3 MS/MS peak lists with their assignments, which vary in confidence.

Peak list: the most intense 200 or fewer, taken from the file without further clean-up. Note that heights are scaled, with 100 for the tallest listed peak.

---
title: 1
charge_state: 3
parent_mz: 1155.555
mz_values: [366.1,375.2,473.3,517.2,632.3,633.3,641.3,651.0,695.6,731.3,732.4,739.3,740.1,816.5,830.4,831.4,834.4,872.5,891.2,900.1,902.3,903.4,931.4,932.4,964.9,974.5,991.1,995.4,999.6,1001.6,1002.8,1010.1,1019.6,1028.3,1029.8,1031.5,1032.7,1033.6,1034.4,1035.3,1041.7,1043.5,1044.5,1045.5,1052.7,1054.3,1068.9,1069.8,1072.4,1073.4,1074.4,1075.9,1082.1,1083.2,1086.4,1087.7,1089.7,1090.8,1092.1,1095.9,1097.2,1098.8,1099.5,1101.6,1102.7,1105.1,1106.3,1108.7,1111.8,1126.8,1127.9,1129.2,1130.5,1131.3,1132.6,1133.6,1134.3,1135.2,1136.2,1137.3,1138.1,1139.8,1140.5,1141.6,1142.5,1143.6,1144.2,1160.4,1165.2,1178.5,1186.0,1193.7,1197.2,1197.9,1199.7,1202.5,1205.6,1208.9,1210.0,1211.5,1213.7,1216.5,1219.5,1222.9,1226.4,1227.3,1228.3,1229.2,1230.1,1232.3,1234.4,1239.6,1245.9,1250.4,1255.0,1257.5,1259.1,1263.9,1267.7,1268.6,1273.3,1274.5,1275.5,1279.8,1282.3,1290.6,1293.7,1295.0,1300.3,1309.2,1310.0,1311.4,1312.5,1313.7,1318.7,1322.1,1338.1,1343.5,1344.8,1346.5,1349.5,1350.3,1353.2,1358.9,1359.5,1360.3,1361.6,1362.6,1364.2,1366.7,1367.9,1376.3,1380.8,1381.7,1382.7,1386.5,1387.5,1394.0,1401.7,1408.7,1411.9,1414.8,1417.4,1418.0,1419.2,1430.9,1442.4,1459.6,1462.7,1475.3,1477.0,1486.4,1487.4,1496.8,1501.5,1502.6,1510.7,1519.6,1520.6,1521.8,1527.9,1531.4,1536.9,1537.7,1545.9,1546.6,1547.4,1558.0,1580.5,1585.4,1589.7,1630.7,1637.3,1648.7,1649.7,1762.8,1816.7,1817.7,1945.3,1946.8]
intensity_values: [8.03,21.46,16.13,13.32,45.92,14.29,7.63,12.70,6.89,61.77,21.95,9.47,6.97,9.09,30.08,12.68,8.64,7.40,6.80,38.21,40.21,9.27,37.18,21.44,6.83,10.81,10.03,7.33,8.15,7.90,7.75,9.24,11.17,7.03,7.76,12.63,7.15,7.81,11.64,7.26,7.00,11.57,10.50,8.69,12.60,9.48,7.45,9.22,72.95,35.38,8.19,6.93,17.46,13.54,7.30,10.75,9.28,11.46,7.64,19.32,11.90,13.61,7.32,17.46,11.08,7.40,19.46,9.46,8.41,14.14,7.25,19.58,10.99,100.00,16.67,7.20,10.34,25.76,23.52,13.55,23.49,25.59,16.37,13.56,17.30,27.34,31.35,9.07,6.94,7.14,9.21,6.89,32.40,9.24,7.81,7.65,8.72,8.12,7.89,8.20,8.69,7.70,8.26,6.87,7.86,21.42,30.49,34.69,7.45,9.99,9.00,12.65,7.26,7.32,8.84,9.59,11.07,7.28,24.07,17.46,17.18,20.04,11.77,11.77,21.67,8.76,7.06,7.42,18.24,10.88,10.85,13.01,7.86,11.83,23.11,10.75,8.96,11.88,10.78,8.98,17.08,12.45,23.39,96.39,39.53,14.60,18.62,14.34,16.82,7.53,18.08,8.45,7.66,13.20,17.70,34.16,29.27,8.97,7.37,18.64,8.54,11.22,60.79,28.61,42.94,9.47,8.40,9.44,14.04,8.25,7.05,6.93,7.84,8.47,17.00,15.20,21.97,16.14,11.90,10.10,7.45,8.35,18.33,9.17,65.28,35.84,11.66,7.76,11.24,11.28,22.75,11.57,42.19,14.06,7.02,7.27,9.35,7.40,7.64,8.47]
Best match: [+229.1629]-NDS[+79.9663]LYGISNIDTTIEGTSDDLTVVDAASLR
Probability: 0.75
Other contenders: [+229.1629]-NDSLY[+79.9663]GISNIDTTIEGTSDDLTVVDAASLR [0.20]
Precursor neutral mass: 3463.643 Da
Ions assigned under the best match: 375.2 [y3+ +SLR], 517.2 [y5+ +AA], 632.3 [y6+ +D], 731.3 [y7+ +V], 830.4 [y8+ +V], 931.4 [y9+ +T], 1361.6 [y13+], 1462.7 [y14+ +T], 1519.6 [y15+ +G], 1648.7 [y16+ +E], 1197.2 [y23++], 1282.3 [y25++ +GI], 739.3 [b4+], 902.3 [b5+ +Y], 1072.4 [b7+ +GI], 1386.5 [b10+ +SNI], 1816.7 [b14+], 1095.9 [b18++], 1267.7 [b21++ +DDL], 1417.4 [b24++ +TVV], 1545.9 [b27++ +DAA], 1257.5 [y12-NH3+], 872.5 [y17-H2O++], 641.3 [b4-H3PO4+], 1318.7 [b23-H3PO4++], 1496.8 [b27-H3PO4++], 1142.5 [y11-NH3+ or b8-NH3+], 633.3 [y6+ isotope], 732.4 [y7+ isotope], 831.4 [y8+ isotope], 903.4 [b5+ isotope], 932.4 [y9+ isotope], 1073.4 [b7+ isotope], 1362.6 [y13+ isotope], 1387.5 [b10+ isotope], 1520.6 [y15+ isotope], 1649.7 [y16+ isotope], 1817.7 [b14+ isotope]

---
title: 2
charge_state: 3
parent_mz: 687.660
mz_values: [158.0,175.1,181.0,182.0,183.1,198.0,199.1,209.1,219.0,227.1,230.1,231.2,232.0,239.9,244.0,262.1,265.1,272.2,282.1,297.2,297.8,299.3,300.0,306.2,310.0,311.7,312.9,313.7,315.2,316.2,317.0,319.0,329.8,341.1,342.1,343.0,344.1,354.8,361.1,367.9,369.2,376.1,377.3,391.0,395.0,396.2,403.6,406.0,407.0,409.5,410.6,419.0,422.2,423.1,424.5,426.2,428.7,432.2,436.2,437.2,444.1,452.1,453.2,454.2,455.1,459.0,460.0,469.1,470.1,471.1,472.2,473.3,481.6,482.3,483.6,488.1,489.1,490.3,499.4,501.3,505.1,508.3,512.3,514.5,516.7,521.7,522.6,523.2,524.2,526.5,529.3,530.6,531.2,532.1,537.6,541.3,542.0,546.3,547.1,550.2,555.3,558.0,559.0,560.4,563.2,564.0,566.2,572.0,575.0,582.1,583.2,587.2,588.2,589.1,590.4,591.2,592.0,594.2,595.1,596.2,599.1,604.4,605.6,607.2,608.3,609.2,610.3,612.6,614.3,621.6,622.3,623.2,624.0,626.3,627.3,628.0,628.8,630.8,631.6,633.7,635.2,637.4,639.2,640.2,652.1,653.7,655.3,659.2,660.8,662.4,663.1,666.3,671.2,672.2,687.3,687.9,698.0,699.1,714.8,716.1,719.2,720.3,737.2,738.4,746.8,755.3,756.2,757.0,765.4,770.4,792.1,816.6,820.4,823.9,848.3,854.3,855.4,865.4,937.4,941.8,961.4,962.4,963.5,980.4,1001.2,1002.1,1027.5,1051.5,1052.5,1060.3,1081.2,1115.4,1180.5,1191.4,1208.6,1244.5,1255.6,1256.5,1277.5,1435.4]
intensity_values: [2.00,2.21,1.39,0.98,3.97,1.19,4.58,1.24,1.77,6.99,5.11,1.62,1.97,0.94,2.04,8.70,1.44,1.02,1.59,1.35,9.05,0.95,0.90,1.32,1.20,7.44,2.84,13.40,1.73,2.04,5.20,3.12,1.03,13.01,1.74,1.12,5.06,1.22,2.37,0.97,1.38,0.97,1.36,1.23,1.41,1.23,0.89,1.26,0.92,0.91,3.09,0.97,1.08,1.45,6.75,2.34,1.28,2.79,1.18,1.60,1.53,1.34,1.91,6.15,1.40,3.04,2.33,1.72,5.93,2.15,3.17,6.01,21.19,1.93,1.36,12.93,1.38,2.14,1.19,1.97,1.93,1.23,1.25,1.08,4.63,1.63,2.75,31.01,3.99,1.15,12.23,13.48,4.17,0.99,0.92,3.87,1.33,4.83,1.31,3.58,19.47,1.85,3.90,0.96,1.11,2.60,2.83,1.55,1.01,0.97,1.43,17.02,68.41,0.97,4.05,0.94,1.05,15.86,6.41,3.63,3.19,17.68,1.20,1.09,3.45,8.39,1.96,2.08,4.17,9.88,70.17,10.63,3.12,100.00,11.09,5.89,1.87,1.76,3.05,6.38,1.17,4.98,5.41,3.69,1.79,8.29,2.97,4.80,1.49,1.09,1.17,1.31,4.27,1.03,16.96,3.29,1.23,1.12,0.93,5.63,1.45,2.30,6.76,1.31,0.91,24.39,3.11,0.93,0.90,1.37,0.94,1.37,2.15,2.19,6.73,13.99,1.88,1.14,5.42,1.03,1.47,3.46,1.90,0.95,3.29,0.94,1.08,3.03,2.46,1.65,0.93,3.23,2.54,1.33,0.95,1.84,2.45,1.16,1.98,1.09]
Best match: [+229.1629]-SHS[+79.9663]VPENM[+15.9949]VEPPLSGR
Probability: 0.98
Other contenders: nothing close
Calculated mass: 2059.9601 Da; Species: Homo sapiens; Precursor neutral mass: 2059.958 Da
Ions assigned: 175.1 [y1+ +R], 319.0 [y3+ +SG], 432.2 [y4+ +L], 529.3 [y5+ +P], 626.3 [y6+ +P], 313.7 [y6++], 755.3 [y7+ +E], 854.3 [y8+ +V], 1115.4 [y10+ +NM[+15.9949]], 317.0 [b1+ +[+229.1629]-S], 454.2 [b2+ +H], 720.3 [b4+ +S[+79.9663]V], 530.6 [b7++ +PEN], 604.4 [b8++ +M[+15.9949]], 653.7 [b9++ +V], 608.3 [y6-H2O+], 609.2 [y6-NH3+], 823.9 [y15-H3PO4++], 523.2 [b3-H3PO4+], 262.1 [b3-H3PO4++], 622.3 [b4-H3PO4+], 848.3 [b6-H3PO4+], 962.4 [b7-H3PO4+], 481.6 [b7-H3PO4++], 555.3 [b8-H3PO4++], 426.2 [a2+], 455.1 [b2+ isotope], 524.2 [b3-H3PO4+ isotope], 610.3 [y6-NH3+ isotope], 623.2 [b4-H3PO4+ isotope], 627.3 [y6+ isotope], 756.2 [y7+ isotope], 855.4 [y8+ isotope], 963.5 [b7-H3PO4+ isotope]

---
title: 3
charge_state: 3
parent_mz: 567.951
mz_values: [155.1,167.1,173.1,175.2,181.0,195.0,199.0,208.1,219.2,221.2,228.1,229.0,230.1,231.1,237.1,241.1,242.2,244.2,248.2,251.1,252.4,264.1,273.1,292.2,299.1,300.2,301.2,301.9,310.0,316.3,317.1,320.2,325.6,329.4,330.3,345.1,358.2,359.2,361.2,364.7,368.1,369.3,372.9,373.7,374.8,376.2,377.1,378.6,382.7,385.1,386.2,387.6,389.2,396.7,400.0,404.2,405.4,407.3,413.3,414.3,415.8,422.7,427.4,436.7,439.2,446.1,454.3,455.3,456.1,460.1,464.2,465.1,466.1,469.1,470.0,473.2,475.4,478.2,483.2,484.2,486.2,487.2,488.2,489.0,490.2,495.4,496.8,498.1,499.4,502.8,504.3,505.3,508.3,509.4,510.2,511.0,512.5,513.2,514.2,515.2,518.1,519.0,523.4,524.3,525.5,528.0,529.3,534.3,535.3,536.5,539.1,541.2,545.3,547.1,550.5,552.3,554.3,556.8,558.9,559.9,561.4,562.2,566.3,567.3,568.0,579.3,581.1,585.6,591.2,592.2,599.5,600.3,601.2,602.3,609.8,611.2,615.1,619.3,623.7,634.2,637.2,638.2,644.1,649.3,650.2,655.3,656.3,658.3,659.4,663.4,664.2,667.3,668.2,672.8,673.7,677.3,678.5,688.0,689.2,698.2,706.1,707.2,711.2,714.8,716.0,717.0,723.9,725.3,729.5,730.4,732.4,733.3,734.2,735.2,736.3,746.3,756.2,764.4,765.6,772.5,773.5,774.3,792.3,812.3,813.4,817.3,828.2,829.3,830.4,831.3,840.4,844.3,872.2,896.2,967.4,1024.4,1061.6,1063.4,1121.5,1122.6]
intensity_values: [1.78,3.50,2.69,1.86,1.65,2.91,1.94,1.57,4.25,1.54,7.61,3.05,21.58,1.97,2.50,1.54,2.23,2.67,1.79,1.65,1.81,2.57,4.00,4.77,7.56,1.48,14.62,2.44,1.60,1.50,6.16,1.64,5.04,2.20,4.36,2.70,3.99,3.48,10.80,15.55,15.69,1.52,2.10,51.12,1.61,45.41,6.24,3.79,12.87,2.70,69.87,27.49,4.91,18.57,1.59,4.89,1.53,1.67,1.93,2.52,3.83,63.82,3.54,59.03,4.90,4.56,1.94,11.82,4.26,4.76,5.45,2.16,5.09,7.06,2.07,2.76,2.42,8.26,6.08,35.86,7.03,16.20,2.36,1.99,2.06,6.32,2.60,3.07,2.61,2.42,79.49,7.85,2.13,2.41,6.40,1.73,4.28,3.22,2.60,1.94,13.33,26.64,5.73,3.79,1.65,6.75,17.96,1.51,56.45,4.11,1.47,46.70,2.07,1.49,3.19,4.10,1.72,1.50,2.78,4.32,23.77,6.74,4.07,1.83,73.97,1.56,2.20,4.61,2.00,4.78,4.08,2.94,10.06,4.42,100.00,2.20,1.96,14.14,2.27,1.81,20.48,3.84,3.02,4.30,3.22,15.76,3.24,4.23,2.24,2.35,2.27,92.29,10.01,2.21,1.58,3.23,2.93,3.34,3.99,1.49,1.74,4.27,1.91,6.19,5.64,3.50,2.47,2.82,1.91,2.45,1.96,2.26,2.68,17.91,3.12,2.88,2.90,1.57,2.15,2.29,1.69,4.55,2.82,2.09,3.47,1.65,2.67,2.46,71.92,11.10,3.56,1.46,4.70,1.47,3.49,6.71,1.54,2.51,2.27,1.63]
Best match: [+229.1629]-SS[+79.9663]PPGHYYQK[+229.1629]
Probability: 0.95
Other contenders: [+229.1629]-S[+79.9663]SPPGHYYQK[+229.1629] [0.05]
Calculated mass: 1700.8329 Da; Species: Homo sapiens; Precursor neutral mass: 1700.831 Da
Ions assigned under the best match: 376.2 [y1+ +K[+229.1629]], 504.3 [y2+ +Q], 667.3 [y3+ +Y], 830.4 [y4+ +Y], 967.4 [y5+ +H], 1024.4 [y6+ +G], 1121.5 [y7+ +P], 561.4 [y7++], 609.8 [y8++ +P], 317.1 [b1+ +[+229.1629]-S], 581.1 [b3+ +S[+79.9663]P], 735.2 [b5+ +PG], 368.1 [b5++], 436.7 [b6++ +H], 518.1 [b7++ +Y], 487.2 [y2-NH3+], 386.2 [b2-H3PO4+], 483.2 [b3-H3PO4+], 637.2 [b5-H3PO4+], 774.3 [b6-H3PO4+], 387.6 [b6-H3PO4++], 484.2 [y5++ or b2+], 535.3 [p-H3PO4+++], 377.1 [y1+ isotope], 488.2 [y2-NH3+ isotope], 505.3 [y2+ isotope], 638.2 [b5-H3PO4+ isotope], 668.2 [y3+ isotope], 736.3 [b5+ isotope], 831.3 [y4+ isotope], 1122.6 [y7+ isotope]

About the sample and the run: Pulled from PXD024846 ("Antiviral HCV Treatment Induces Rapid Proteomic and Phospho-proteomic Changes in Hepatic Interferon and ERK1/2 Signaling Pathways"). The sample originates from Homo sapiens. Instrument for these spectra: Orbitrap Fusion. Expect fragment mass errors of up to 0.5 m/z.